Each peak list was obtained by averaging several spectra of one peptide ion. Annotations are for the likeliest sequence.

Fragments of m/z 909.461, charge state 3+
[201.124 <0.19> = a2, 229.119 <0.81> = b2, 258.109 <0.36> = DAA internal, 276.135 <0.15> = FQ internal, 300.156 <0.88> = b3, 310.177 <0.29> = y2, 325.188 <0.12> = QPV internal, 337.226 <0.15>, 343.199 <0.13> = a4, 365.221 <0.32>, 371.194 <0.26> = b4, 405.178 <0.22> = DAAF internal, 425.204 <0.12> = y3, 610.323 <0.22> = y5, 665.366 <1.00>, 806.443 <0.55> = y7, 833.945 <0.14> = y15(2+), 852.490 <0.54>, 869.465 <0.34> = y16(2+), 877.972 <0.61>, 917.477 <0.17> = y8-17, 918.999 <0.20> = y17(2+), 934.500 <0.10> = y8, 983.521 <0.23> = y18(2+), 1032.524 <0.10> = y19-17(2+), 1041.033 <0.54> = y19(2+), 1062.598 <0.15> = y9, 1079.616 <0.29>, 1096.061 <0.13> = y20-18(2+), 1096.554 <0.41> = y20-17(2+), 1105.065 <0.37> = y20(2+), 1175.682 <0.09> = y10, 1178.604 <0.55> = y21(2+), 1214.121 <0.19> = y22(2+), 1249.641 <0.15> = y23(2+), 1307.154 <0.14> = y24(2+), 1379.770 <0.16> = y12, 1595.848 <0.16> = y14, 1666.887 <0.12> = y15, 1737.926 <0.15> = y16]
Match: IDAAFQDEVAASEGFLKQPVGKDYK (prob. 99%)
Formula: C123H188N30O40; Theoretical neutral mass: 2725.3599 Da; Bond coverage: 19 of 24; Protein match: Histidine-binding periplasmic protein (hisJ, P0AEU0); Position in protein: 177-201; Organism: Escherichia coli

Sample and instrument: Derived from Escherichia coli. Peptides were fragmented with HCD.